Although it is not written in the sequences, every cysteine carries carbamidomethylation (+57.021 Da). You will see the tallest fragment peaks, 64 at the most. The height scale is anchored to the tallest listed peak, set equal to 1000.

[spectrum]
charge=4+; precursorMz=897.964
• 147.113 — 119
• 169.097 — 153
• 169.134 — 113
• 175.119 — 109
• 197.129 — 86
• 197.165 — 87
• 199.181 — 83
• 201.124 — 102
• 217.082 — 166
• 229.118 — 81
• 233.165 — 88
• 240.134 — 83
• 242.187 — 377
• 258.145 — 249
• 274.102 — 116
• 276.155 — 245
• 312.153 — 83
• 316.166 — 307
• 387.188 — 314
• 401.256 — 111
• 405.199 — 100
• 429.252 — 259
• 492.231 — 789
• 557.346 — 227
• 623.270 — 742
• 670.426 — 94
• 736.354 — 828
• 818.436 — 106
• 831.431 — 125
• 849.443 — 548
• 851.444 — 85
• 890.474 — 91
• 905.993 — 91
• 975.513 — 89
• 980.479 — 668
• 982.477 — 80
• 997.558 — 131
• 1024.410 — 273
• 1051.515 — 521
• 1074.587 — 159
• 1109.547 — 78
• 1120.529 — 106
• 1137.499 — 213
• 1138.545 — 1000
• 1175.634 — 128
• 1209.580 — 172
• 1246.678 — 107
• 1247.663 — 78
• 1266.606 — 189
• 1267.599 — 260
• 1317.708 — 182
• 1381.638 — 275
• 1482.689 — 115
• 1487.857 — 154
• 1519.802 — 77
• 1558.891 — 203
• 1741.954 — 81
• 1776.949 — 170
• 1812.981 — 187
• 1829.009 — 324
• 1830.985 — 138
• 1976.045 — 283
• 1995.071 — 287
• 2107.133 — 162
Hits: {"LKPAFIKPYGTVTAANSSFLTDGASAMLIMSEEK": 0.99}
PTMs: none
Elemental formula: C161H258N38O50S2
Matched intensity: 75%
Cleavages seen: 20 of 33
Order not shown by the fragments: L1-K2, P3-F5, K7-A14, N16-F19
Marked peaks:
147.113 y1
169.097 internal PA
197.129 b4-NH3++
201.124 internal TV
217.082 internal TD
242.187 b2
258.145 y2-H2O
274.102 internal TDG
276.155 y2
316.166 internal PAF
387.188 y3-H2O
405.199 y3
429.252 internal PAFI
492.231 y4
557.346 b5
623.270 y5
670.426 b6
736.354 y6
831.431 y7-H2O
849.443 y7
980.479 y8
997.558 b19++
1051.515 y9
1120.529 y10-H2O
1138.545 y10
1209.580 y11
1266.606 y12
1267.599 y12 isotope
1381.638 y13
1482.689 y14
1487.857 b14
1558.891 b15
1741.954 b17-H2O
1829.009 b18-H2O
1976.045 b19-H2O
2107.133 b20

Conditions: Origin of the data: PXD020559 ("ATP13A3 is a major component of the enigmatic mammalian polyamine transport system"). Source organism: Cricetulus griseus. The sample: strain: CHO cells; material: cells; extract: membrane fraction. Digestion: trypsin. Acquired on Q Exactive HF. The software merged each recognised isotope cluster into one peak at charge 1.